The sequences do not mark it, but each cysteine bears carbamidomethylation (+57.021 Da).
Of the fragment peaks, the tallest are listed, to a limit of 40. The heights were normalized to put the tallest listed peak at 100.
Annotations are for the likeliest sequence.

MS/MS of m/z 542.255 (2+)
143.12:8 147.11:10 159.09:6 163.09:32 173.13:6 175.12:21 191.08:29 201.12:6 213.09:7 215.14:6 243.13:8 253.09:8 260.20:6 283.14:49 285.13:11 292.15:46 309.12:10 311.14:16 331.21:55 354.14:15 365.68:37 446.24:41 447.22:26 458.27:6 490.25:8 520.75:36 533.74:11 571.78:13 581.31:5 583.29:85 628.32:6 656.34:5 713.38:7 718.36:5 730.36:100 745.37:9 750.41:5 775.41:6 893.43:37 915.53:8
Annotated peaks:
a(1): 163.09
y(1): 175.12
b(1): 191.08
int HD: 253.09
y(5)-H2O^2: 283.14
int FH: 285.13
y(5)^2: 292.15
int YF: 311.14
y(3): 331.21
b(2): 354.14
y(6)^2: 365.68
y(4): 446.24
y(7)^2: 447.22
parent-NH3^2: 533.74
y(5): 583.29
y(6): 730.36
y(7): 893.43
Potential peptides: {"(carb)-FYFHDGVR": "99%"}
Chemical formula: C51H66N14O13
Share of listed intensity explained: 76%
Bond coverage: 6 of 7
Protein's organism: Homo sapiens
Residues the ladder does not order: G6-V7

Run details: The biological material was derived from Homo sapiens. Protease used: trypsin. Peptide fragmentation: HCD.